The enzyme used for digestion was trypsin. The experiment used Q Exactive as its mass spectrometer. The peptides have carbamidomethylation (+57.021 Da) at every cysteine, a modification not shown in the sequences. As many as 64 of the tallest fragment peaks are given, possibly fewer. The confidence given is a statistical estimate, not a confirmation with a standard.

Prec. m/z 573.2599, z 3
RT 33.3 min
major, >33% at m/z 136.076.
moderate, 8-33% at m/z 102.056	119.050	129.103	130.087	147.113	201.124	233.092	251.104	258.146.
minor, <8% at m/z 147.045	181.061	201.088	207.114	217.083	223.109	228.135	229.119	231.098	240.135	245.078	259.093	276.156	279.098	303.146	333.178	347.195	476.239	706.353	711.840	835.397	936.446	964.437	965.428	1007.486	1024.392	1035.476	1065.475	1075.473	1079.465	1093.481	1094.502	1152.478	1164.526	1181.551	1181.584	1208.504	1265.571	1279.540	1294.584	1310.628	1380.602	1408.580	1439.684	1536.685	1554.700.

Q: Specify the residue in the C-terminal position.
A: Lysine, K.

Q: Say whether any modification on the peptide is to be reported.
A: Nope.

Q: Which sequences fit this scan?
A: YDEESYRLGEEAEK (99%)

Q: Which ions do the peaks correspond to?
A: Imm-E = 102.056 | y1-H2O = 129.103 | y1-NH3 = 130.087 | Imm-Y = 136.076 | y1 = 147.113 | internal EA = 201.088 | internal ES = 217.083 | internal EE-CO = 231.098 | internal DE = 245.078 | a2 = 251.104 | y2-H2O = 258.146 | internal EE = 259.093 | y2 = 276.156 | b2 = 279.098 | y5^2 = 303.146 | y3 = 347.195 | y4 = 476.239 | y10 = 1181.584 | y11 = 1310.628 | y12 = 1439.684 | y13-H2O = 1536.685 | y13 = 1554.700

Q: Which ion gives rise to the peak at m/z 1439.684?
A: The peak at m/z 1439.684 comes from y12, that is, the last 12 residues (EESYRLGEEAEK), charge 1+.

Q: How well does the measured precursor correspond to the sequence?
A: The m/z calculates to 573.2566, so the error is +5.8 ppm.

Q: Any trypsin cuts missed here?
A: Uncut after R7; total 1.